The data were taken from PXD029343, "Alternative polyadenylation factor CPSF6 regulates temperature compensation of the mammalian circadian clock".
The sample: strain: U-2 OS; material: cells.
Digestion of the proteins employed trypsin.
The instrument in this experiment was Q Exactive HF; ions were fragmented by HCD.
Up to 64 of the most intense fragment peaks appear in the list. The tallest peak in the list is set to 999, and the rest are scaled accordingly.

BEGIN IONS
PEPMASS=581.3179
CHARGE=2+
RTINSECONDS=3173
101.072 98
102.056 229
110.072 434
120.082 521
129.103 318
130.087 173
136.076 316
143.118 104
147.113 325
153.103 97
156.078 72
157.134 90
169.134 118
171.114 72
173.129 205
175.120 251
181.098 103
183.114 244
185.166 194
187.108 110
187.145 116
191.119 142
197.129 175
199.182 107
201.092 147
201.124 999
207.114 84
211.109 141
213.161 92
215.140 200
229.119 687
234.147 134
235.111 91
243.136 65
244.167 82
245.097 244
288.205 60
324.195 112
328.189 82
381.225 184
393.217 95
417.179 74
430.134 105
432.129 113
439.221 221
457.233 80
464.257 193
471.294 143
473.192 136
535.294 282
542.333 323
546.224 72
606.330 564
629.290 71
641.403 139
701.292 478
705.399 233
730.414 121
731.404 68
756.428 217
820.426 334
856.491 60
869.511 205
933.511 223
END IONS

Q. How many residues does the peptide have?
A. The peptide is 11 residues long.

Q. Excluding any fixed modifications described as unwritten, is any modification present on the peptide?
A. Yes. To report: oxidation on M9.

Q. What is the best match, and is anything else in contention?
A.
* EVLDVAAGM[+15.9949]IK, 99%

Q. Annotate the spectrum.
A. 102.056 a1, 129.103 y1-H2O, 130.087 y1-NH3, 147.113 y1, 201.124 a2, 211.109 b2-H2O, 229.119 b2, 324.195 b3-H2O, 328.189 VLD internal, 439.221 b4-H2O, 457.233 b4, 464.257 y4, 471.294 y5-CH4SO, 535.294 y5, 542.333 y6-CH4SO, 606.330 y6, 641.403 y7-CH4SO, 705.399 y7, 756.428 y8-CH4SO, 820.426 y8, 869.511 y9-CH4SO, 933.511 y9

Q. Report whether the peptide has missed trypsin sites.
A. It has none.

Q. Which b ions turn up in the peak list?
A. b2 and b4.